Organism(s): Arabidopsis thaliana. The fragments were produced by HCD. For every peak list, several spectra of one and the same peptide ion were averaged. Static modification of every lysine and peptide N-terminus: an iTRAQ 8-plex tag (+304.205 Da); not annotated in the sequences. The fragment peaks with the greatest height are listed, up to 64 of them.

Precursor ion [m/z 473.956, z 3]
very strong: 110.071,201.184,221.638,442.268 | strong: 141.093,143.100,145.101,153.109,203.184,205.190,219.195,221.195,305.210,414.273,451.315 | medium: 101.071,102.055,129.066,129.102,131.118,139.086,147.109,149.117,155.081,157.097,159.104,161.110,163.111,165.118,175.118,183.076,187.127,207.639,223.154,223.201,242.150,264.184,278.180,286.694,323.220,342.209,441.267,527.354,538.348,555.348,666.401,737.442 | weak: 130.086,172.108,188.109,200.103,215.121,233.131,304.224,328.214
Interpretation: HIQAGASK
Conf.: firm, 99%
Mods: only the fixed ones | Calculated monoisotopic mass: 1418.8455 Da | Source protein: Glyceraldehyde-3-phosphate dehydrogenase GAPB, chloroplastic (GAPB, P25857) | Location: 191-198 | Species: Arabidopsis thaliana | Order not shown by the fragments: G5-A6
Matched peaks: {"immonium Q": 101.071, "immonium H": 110.071, "internal AG": 129.066, "internal QA-CO": 172.108, "internal QA": 200.103, "b(1) 2+": 221.638, "internal IQ": 242.150, "b(2) 2+": 278.180, "cleaved tag": 305.210, "b(3) 2+": 342.209, "a(1)": 414.273, "b(1)": 442.268, "y(1)": 451.315, "a(2)": 527.354, "y(2)": 538.348, "b(2)": 555.348, "y(4)": 666.401, "y(5)": 737.442}